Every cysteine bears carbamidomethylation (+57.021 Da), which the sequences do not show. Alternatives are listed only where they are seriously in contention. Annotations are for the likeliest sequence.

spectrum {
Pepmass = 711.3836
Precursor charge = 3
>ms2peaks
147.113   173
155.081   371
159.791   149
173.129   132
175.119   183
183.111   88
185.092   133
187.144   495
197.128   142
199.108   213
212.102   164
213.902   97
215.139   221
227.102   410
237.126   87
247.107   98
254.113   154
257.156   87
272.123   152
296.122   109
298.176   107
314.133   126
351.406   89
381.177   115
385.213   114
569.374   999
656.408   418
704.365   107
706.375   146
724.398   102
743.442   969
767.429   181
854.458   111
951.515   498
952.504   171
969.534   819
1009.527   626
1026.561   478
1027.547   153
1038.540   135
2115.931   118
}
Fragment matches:
| m/z | ion |
|---|---|
| 155.081 | internal GP |
| 175.119 | y1 |
| 185.092 | internal SP |
| 187.144 | a2 |
| 197.128 | b2-H2O |
| 199.108 | internal PE-CO |
| 212.102 | internal GPG |
| 215.139 | b2 |
| 227.102 | internal PE |
| 254.113 | internal SSP-H2O |
| 257.156 | y2-NH3 |
| 272.123 | internal SSP |
| 296.122 | internal PES-H2O |
| 298.176 | b3-H2O |
| 314.133 | internal PES |
| 381.177 | internal PGPE |
| 569.374 | y5 |
| 656.408 | y6 |
| 706.375 | b7-H2O |
| 724.398 | b7 |
| 743.442 | y7 |
| 854.458 | y8-H2O |
| 951.515 | y9-H2O |
| 952.504 | b9 |
| 969.534 | y9 |
| 1009.527 | b10 |
| 1026.561 | y10 |
Ranked matches:
- ITTVAHTEVGPGPESSPVVVR (very high, 99%)
Mods: none; Calculated monoisotopic mass: 2131.1273 Da; Explained intensity: 83%; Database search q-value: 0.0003; Protein: Receptor-type tyrosine-protein phosphatase S (PTPRS, Q13332); Measured neutral mass: 2131.129 Da; Residues whose order the peaks leave open: I1-T2, T3-T7, E8-V9, P13-E14, P17-V20

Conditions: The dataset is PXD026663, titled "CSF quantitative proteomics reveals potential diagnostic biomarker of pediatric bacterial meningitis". The sample originates from Homo sapiens. Sample details: material: cerebrospinal fluid. Proteins were cut into peptides with trypsin. The mass spectrometer was Q Exactive. Where isotope peaks gave a fragment's charge, it was converted to its singly charged m/z.